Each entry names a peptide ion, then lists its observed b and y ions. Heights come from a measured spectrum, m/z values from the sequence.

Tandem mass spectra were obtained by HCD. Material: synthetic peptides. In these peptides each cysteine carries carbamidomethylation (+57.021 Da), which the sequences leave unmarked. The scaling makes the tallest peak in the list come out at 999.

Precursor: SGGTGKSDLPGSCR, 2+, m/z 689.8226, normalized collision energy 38
  145.0608 = 94 = b(2)
  175.1190 = 99 = y(1)
  202.0822 = 142 = b(3)
  303.1299 = 53 = b(4)
  335.1496 = 43 = y(2)
  360.1514 = 51 = b(5)
  422.1816 = 35 = y(3)
  479.2031 = 110 = y(4)
  488.2463 = 52 = b(6)
  510.2506 = 60 = y(9)^2+
  538.7613 = 41 = y(10)^2+
  575.2784 = 66 = b(7)
  576.2559 = 999 = y(5)
  589.2852 = 18 = y(11)^2+
  617.7959 = 33 = y(12)^2+
  646.3066 = 48 = y(13)^2+
  689.3399 = 811 = y(6)
  803.3893 = 56 = b(9)
  804.3669 = 265 = y(7)
  891.3989 = 766 = y(8)
  1019.4938 = 100 = y(9)
  1044.4956 = 8 = b(12)
  1076.5153 = 201 = y(10)
  1177.5630 = 12 = y(11)
  1234.5845 = 9 = y(12)

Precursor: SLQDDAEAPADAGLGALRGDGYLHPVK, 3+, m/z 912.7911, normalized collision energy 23
  147.1128 = 6 = y(1)
  201.1234 = 99 = b(2)
  329.1819 = 109 = b(3)
  343.2340 = 72 = y(3)
  444.2089 = 78 = b(4)
  480.2929 = 12 = y(4)
  559.2358 = 96 = b(5)
  571.3093 = 5 = y(10)^2+
  593.3770 = 3 = y(5)
  627.8513 = 5 = y(11)^2+
  630.2729 = 105 = b(6)
  663.3699 = 6 = y(12)^2+
  691.8806 = 21 = y(13)^2+
  748.4226 = 6 = y(14)^2+
  759.3156 = 112 = b(7)
  776.9333 = 30 = y(15)^2+
  830.3527 = 146 = b(8)
  869.9654 = 27 = y(17)^2+
  905.4839 = 22 = y(18)^2+
  954.0103 = 999 = y(19)^2+
  962.4557 = 7 = b(20)^2+
  989.5289 = 548 = y(20)^2+
  1054.0502 = 331 = y(21)^2+
  1089.5687 = 204 = y(22)^2+
  1147.0822 = 134 = y(23)^2+
  1184.5066 = 5 = b(12)
  1197.5697 = 12 = b(24)^2+
  1204.5957 = 259 = y(24)^2+
  1268.6250 = 49 = y(25)^2+

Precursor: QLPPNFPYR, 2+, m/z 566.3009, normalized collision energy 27
  175.1190 = 13 = y(1)
  242.1499 = 75 = b(2)
  339.2027 = 14 = b(3)
  397.2032 = 45 = y(6)^2+
  435.2350 = 34 = y(3)
  445.7296 = 999 = y(7)^2+
  502.2716 = 7 = y(8)^2+
  582.3035 = 17 = y(4)
  696.3464 = 15 = y(5)
  697.3668 = 6 = b(6)
  793.3992 = 97 = y(6)
  890.4519 = 442 = y(7)
  1003.5359 = 4 = y(8)

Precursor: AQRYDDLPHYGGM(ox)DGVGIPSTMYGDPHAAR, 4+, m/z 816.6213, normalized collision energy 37
  175.1190 = 73 = y(1)
  200.1030 = 14 = b(2)
  227.6297 = 22 = y(4)^2+
  246.1561 = 27 = y(2)
  276.1561 = 53 = y(5)^2+
  317.1932 = 47 = y(3)
  356.2041 = 28 = b(3)
  375.1643 = 16 = b(6)^2+
  431.7063 = 18 = b(7)^2+
  443.7119 = 25 = y(8)^2+
  454.2521 = 33 = y(4)
  480.2327 = 26 = b(8)^2+
  509.2322 = 18 = y(9)^2+
  519.2674 = 11 = b(4)
  545.9001 = 24 = b(14)^3+
  548.7621 = 102 = b(9)^2+
  551.3049 = 999 = y(5)
  597.9300 = 10 = b(16)^3+
  630.2938 = 47 = b(10)^2+
  634.2944 = 84 = b(5)
  651.7984 = 37 = y(12)^2+
  658.8046 = 25 = b(11)^2+
  666.3318 = 32 = y(6)
  687.3153 = 124 = b(12)^2+
  723.3533 = 139 = y(7)
  749.3213 = 310 = b(6)
  760.8330 = 45 = b(13)^2+
  801.3599 = 18 = y(23)^3+
  818.3464 = 57 = b(14)^2+
  846.8572 = 161 = b(15)^2+
  862.4053 = 251 = b(7)
  886.4166 = 175 = y(8)
  896.3914 = 49 = b(16)^2+
  924.9021 = 157 = b(17)^2+
  959.4581 = 41 = b(8)
  981.4442 = 50 = b(18)^2+
  1017.4571 = 75 = y(9)
  1096.5171 = 93 = b(9)
  1118.5048 = 47 = y(10)
  1205.5367 = 51 = y(11)
  1259.5803 = 49 = b(10)
  1302.5896 = 141 = y(12)
  1316.6018 = 16 = b(11)

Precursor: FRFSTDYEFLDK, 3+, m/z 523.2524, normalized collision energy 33
  147.1128 = 170 = y(1)
  261.6497 = 41 = y(4)^2+
  262.1397 = 452 = y(2)
  269.6423 = 16 = b(4)^2+
  304.1768 = 114 = b(2)
  320.1661 = 13 = b(5)^2+
  375.2238 = 295 = y(3)
  377.6796 = 47 = b(6)^2+
  407.7027 = 27 = y(6)^2+
  451.2452 = 70 = b(3)
  459.2112 = 15 = b(7)^2+
  522.2922 = 636 = y(4)
  538.2772 = 152 = b(4)
  639.3250 = 129 = b(5)
  651.3348 = 407 = y(5)
  710.8408 = 12 = y(11)^2+
  711.3223 = 18 = b(11)^2+
  754.3519 = 999 = b(6)
  814.3981 = 225 = y(6)
  917.4152 = 152 = b(7)
  929.4251 = 98 = y(7)
  1030.4728 = 14 = y(8)
  1046.4578 = 78 = b(8)
  1193.5262 = 11 = b(9)

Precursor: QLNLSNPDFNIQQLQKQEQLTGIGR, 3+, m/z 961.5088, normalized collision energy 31
  175.1190 = 68 = y(1)
  232.1404 = 255 = y(2)
  242.1499 = 447 = b(2)
  345.2245 = 36 = y(3)
  356.1928 = 411 = b(3)
  402.2459 = 220 = y(4)
  469.2769 = 115 = b(4)
  503.2936 = 226 = y(5)
  556.3090 = 44 = b(5)
  565.3198 = 60 = y(10)^2+
  616.3777 = 130 = y(6)
  629.3491 = 15 = y(11)^2+
  670.3519 = 44 = b(6)
  685.8912 = 37 = y(12)^2+
  744.4363 = 168 = y(7)
  749.9205 = 38 = y(13)^2+
  813.9497 = 70 = y(14)^2+
  870.4918 = 88 = y(15)^2+
  873.4789 = 183 = y(8)
  927.5132 = 118 = y(16)^2+
  1001.0474 = 249 = y(17)^2+
  1001.5374 = 521 = y(9)
  1058.5609 = 76 = y(18)^2+
  1107.0873 = 999 = y(19)^2+
  1129.6324 = 173 = y(10)
  1164.1088 = 262 = y(20)^2+
  1190.6165 = 20 = b(20)^2+
  1207.6248 = 445 = y(21)^2+
  1257.6909 = 187 = y(11)
  1264.1667 = 109 = y(22)^2+
  1321.1882 = 214 = y(23)^2+
  1370.7750 = 123 = y(12)
  1377.7303 = 11 = y(24)^2+
  1498.8336 = 97 = y(13)
  1626.8922 = 118 = y(14)
  1739.9763 = 21 = y(15)
  1854.0192 = 16 = y(16)

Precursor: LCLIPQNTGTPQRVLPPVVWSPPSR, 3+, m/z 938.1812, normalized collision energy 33
  175.1190 = 25 = y(1)
  274.1220 = 502 = b(2)
  365.1876 = 5 = y(6)^2+
  387.2061 = 365 = b(3)
  456.2565 = 53 = y(4)
  500.2901 = 13 = b(4)
  512.7823 = 5 = y(9)^2+
  543.2885 = 34 = y(5)
  561.3087 = 36 = y(10)^2+
  729.3679 = 36 = y(6)
  828.4363 = 20 = y(7)
  857.9912 = 35 = y(15)^2+
  908.5151 = 7 = y(16)^2+
  937.0258 = 35 = y(17)^2+
  987.5496 = 24 = y(18)^2+
  1024.5575 = 29 = y(9)
  1044.5710 = 52 = y(19)^2+
  1108.6003 = 23 = y(20)^2+
  1121.6102 = 133 = y(10)
  1135.6276 = 67 = b(20)^2+
  1157.1267 = 999 = y(21)^2+
  1213.6688 = 65 = y(22)^2+
  1234.6942 = 20 = y(11)
  1270.2108 = 66 = y(23)^2+
  1333.7627 = 19 = y(12)

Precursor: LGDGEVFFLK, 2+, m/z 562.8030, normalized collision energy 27
  147.1128 = 129 = y(1)
  171.1128 = 420 = b(2)
  260.1969 = 110 = y(2)
  286.1397 = 211 = b(3)
  327.2047 = 1 = y(5)^2+
  343.1612 = 31 = b(4)
  391.7260 = 1 = y(6)^2+
  407.2653 = 153 = y(3)
  420.2367 = 4 = y(7)^2+
  472.2038 = 55 = b(5)
  477.7502 = 16 = y(8)^2+
  506.2609 = 6 = y(9)^2+
  554.3337 = 247 = y(4)
  571.2722 = 30 = b(6)
  653.4021 = 262 = y(5)
  718.3406 = 23 = b(7)
  782.4447 = 88 = y(6)
  839.4662 = 314 = y(7)
  865.4091 = 40 = b(8)
  954.4931 = 544 = y(8)
  978.4931 = 10 = b(9)
  1011.5146 = 999 = y(9)

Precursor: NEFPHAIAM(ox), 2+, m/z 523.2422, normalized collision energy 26
  166.0532 = 643 = y(1)
  237.0903 = 562 = y(2)
  244.0928 = 791 = b(2)
  328.1653 = 19 = y(6)^2+
  350.1744 = 44 = y(3)
  391.1612 = 320 = b(3)
  401.6995 = 86 = y(7)^2+
  405.2007 = 10 = b(7)^2+
  421.2115 = 52 = y(4)
  440.7192 = 31 = b(8)^2+
  466.2207 = 38 = y(8)^2+
  488.2140 = 36 = b(4)
  558.2704 = 209 = y(5)
  625.2729 = 35 = b(5)
  655.3232 = 942 = y(6)
  696.3100 = 112 = b(6)
  802.3916 = 999 = y(7)
  809.3940 = 277 = b(7)
  880.4312 = 336 = b(8)
  931.4342 = 56 = y(8)

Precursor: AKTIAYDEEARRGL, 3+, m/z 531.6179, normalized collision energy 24
  200.1394 = 199 = b(2)
  286.6850 = 19 = y(5)^2+
  301.1870 = 32 = b(3)
  351.2063 = 10 = y(6)^2+
  414.2711 = 15 = b(4)
  415.7276 = 53 = y(7)^2+
  473.2411 = 5 = y(8)^2+
  485.3082 = 5 = b(5)
  554.7727 = 49 = y(9)^2+
  590.2913 = 154 = y(10)^2+
  646.8333 = 204 = y(11)^2+
  648.3715 = 2 = b(6)
  697.3572 = 999 = y(12)^2+
  761.4046 = 9 = y(13)^2+
  763.3985 = 9 = b(7)
  892.4411 = 2 = b(8)
  1021.4836 = 3 = b(9)

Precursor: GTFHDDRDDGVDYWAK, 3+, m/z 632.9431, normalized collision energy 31
  147.1128 = 422 = y(1)
  159.0764 = 87 = b(2)
  218.1499 = 386 = y(2)
  404.2292 = 91 = y(3)
  443.2037 = 79 = b(4)
  472.6965 = 52 = b(8)^2+
  530.2100 = 198 = b(9)^2+
  558.2307 = 106 = b(5)
  558.7207 = 84 = b(10)^2+
  567.2925 = 241 = y(4)
  608.2549 = 94 = b(11)^2+
  612.7858 = 65 = y(10)^2+
  665.7684 = 999 = b(12)^2+
  670.2993 = 284 = y(11)^2+
  682.3195 = 115 = y(5)
  727.8127 = 529 = y(12)^2+
  747.3000 = 411 = b(13)^2+
  796.3422 = 691 = y(13)^2+
  838.4094 = 147 = y(7)
  840.3397 = 108 = b(14)^2+
  869.8764 = 338 = y(14)^2+
  875.8582 = 88 = b(15)^2+
  953.4363 = 30 = y(8)
  1215.5026 = 24 = b(11)
  1330.5294 = 87 = b(12)
  1493.5928 = 76 = b(13)

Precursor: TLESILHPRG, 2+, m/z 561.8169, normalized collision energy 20
  215.1390 = 654 = b(2)
  329.1932 = 969 = y(3)
  344.1816 = 293 = b(3)
  390.2298 = 203 = y(7)^2+
  431.2137 = 201 = b(4)
  454.7511 = 999 = y(8)^2+
  466.2521 = 994 = y(4)
  511.2931 = 130 = y(9)^2+
  524.3009 = 39 = b(9)^2+
  544.2977 = 254 = b(5)
  579.3362 = 994 = y(5)
  657.3818 = 199 = b(6)
  692.4202 = 206 = y(6)
  779.4523 = 555 = y(7)
  794.4407 = 543 = b(7)
  908.4948 = 842 = y(8)

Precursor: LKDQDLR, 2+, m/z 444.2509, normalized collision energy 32
  175.1190 = 317 = y(1)
  242.1863 = 58 = b(2)
  288.2030 = 584 = y(2)
  357.2133 = 31 = b(3)
  387.7089 = 273 = y(6)^2+
  403.2299 = 37 = y(3)
  531.2885 = 202 = y(4)
  600.2988 = 41 = b(5)
  646.3155 = 999 = y(5)
  774.4105 = 115 = y(6)

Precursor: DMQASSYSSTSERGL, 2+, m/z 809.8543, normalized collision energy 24
  247.0747 = 239 = b(2)
  345.2245 = 113 = y(3)
  375.1333 = 726 = b(3)
  446.1704 = 522 = b(4)
  533.2025 = 233 = b(5)
  561.2991 = 193 = y(5)
  662.3468 = 162 = y(6)
  686.8206 = 267 = y(13)^2+
  749.3788 = 440 = y(7)
  836.4108 = 960 = y(8)
  870.3298 = 115 = b(8)
  999.4742 = 544 = y(9)
  1086.5062 = 748 = y(10)
  1173.5382 = 999 = y(11)
  1244.5753 = 499 = y(12)